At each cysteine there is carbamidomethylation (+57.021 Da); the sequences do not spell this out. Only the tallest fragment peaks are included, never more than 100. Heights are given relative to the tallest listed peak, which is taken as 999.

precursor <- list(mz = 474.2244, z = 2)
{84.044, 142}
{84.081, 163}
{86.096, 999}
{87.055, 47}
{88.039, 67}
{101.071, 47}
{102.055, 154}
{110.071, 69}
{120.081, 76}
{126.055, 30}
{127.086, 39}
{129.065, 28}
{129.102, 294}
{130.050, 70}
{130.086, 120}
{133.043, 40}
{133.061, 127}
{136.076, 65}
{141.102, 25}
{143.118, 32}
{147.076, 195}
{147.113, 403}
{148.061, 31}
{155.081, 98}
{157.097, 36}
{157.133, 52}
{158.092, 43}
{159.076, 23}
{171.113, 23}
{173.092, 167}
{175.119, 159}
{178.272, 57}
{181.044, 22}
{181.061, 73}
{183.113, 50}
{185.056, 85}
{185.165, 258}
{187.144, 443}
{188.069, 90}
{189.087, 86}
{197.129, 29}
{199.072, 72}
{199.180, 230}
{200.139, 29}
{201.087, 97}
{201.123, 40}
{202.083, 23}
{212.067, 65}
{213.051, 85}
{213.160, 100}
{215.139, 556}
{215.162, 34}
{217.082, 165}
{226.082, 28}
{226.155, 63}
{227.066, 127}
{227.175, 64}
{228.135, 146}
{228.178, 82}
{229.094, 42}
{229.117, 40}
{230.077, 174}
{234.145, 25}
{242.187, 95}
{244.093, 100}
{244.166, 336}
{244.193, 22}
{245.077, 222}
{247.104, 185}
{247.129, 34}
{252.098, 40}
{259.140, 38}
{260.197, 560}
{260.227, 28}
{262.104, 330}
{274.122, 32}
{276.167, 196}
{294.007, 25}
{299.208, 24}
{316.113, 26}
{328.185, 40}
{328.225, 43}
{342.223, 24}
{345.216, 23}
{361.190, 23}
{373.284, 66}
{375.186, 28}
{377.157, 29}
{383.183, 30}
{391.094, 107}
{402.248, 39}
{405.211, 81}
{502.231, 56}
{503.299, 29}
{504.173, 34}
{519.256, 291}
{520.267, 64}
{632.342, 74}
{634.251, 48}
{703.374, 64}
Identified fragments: 175.119 [y1 +R], 276.167 [y2 +T], 405.211 [y3 +E], 519.256 [y4 +N], 632.342 [y5 +L], 703.374 [y6 +A], 245.077 [b2 +ED], 316.113 [b3 +A], 158.092 [y1-NH3], 259.140 [y2-NH3], 502.231 [y4-NH3], 227.066 [b2-H2O], 102.055 [a1], 217.082 [a2], 84.044 [imm(E-H2O)], 86.096 [imm(L/I)], 87.055 [imm(N)], 88.039 [imm(D)]
Matches: {"EDALNETR": "very high, 99%"}
Mods: none | Elemental formula: C37H62N12O17 | Precursor error: -1.4 ppm | Intensity explained: 27% | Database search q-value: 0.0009 | Protein: Clusterin (CLU, P10909) | Precursor neutral mass: 946.434 Da | Residues the ladder does not order: E1-D2

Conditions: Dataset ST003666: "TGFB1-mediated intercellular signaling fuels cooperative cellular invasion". Species sampled: Homo sapiens. Recorded for this sample: material: conditioned medium; strain: leader subpopulation. Protease: trypsin. Acquisition: HCD on Thermo Orbitrap Fusion Lumos Tribrid.